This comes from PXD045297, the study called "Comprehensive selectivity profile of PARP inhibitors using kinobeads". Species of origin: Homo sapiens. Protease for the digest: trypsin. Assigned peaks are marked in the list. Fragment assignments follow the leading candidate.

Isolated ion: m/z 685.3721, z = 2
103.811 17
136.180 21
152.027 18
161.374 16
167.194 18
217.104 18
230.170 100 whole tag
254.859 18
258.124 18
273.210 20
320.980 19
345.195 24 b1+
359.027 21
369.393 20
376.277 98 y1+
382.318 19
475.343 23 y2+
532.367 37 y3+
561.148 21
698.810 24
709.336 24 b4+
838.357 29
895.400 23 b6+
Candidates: {"[+229.1629]-DSYNEGVK[+229.1629]": 0.99}
Error: +0.4 ppm | Share of listed intensity explained: 51% | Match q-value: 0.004 | Taxon: Homo sapiens | Observed mass: 1368.730 Da | Specificity: one end was not made by the enzyme | Order not fixed by the main ion series: S2-N4